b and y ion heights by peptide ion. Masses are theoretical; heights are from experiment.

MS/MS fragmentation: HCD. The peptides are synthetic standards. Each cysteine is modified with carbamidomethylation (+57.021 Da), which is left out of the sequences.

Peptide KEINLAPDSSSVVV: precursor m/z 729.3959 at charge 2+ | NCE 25
- 118.086 -> I=4 "y1"
- 217.155 -> I=100 "y2"
- 316.223 -> I=3 "y3"
- 371.229 -> I=7 "b3"
- 403.255 -> I=1 "y4"
- 441.240 -> I=2 "b8^2"
- 484.756 -> I=11 "b9^2"
- 485.272 -> I=10 "b4"
- 528.272 -> I=3 "b10^2"
- 571.788 -> I=14 "b11^2"
- 598.356 -> I=36 "b5"
- 621.322 -> I=21 "b12^2"
- 669.393 -> I=91 "b6"
- 670.856 -> I=22 "b13^2"
- 766.446 -> I=3 "b7"
- 789.399 -> I=34 "y8"
- 860.436 -> I=10 "y9"
- 881.473 -> I=4 "b8"
- 968.505 -> I=4 "b9"
- 1055.537 -> I=5 "b10"
- 1142.569 -> I=30 "b11"
- 1241.637 -> I=67 "b12"
- 1340.706 -> I=3 "b13"

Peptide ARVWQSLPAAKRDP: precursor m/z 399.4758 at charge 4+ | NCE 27
- 228.146 -> I=14 "b2"
- 252.145 -> I=2 "y7^3"
- 257.150 -> I=8 "b4^2"
- 321.180 -> I=3 "b5^2"
- 327.214 -> I=15 "b3"
- 329.188 -> I=3 "y6^2"
- 364.696 -> I=2 "b6^2"
- 377.714 -> I=100 "y7^2"
- 434.256 -> I=8 "y8^2"
- 477.772 -> I=25 "y9^2"
- 513.293 -> I=14 "b4"
- 541.801 -> I=7 "y10^2"
- 586.331 -> I=7 "y5"
- 641.352 -> I=3 "b5"
- 657.368 -> I=11 "y6"
- 728.384 -> I=5 "b6"
- 754.421 -> I=22 "y7"

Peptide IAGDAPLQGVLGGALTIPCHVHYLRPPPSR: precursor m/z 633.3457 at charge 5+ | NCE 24
- 185.128 -> I=10 "b2"
- 242.150 -> I=2 "b3"
- 357.177 -> I=2 "b4"
- 428.214 -> I=11 "b5"
- 525.267 -> I=8 "b6"
- 539.281 -> I=26 "y13^3"
- 553.309 -> I=1 "y5"
- 561.812 -> I=6 "y9^2"
- 576.975 -> I=8 "y14^3"
- 610.658 -> I=15 "y15^3"
- 638.351 -> I=8 "b7"
- 648.353 -> I=18 "y16^3"
- 672.032 -> I=6 "y17^3"
- 679.876 -> I=1 "y11^2"
- 691.039 -> I=26 "y18^3"
- 710.046 -> I=100 "y19^3"
- 747.741 -> I=49 "y20^3"
- 759.891 -> I=2 "y12^2"
- 766.409 -> I=6 "b8"
- 780.763 -> I=2 "y21^3"
- 799.771 -> I=13 "y22^3"
- 808.417 -> I=90 "y13^2"
- 823.431 -> I=32 "b9"
- 842.457 -> I=3 "y23^3"
- 864.959 -> I=10 "y14^2"
- 912.502 -> I=1 "y25^3"
- 915.483 -> I=19 "y15^2"
- 922.499 -> I=27 "b10"
- 972.025 -> I=6 "y16^2"
- 1036.055 -> I=1 "y18^2"
- 1064.565 -> I=4 "y19^2"
- 1220.663 -> I=1 "b14"

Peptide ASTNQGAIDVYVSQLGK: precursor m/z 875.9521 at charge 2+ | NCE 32
- 147.113 -> I=9 "y1"
- 159.076 -> I=11 "b2"
- 204.134 -> I=38 "y2"
- 260.124 -> I=2 "b3"
- 317.218 -> I=35 "y3"
- 374.167 -> I=15 "b4"
- 445.277 -> I=18 "y4"
- 502.226 -> I=20 "b5"
- 532.309 -> I=100 "y5"
- 559.247 -> I=8 "b6"
- 630.284 -> I=9 "b7"
- 631.377 -> I=40 "y6"
- 689.372 -> I=3 "y13^2"
- 743.368 -> I=3 "b8"
- 794.441 -> I=60 "y7"
- 893.509 -> I=29 "y8"
- 957.464 -> I=4 "b10"
- 1008.536 -> I=76 "y9"
- 1121.620 -> I=54 "y10"
- 1192.657 -> I=22 "y11"
- 1249.679 -> I=70 "y12"
- 1377.737 -> I=9 "y13"
- 1491.780 -> I=3 "y14"

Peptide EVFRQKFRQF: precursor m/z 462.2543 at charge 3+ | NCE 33
- 166.086 -> I=9 "y1"
- 229.118 -> I=2 "b2"
- 294.145 -> I=2 "y2"
- 363.208 -> I=1 "y5^2"
- 450.246 -> I=20 "y3"
- 505.288 -> I=34 "y7^2"
- 546.309 -> I=7 "b8^2"
- 578.822 -> I=100 "y8^2"
- 597.314 -> I=43 "y4"
- 610.338 -> I=10 "b9^2"
- 628.357 -> I=26 "y9^2"
- 660.346 -> I=4 "b5"
- 725.409 -> I=7 "y5"
- 853.468 -> I=4 "y6"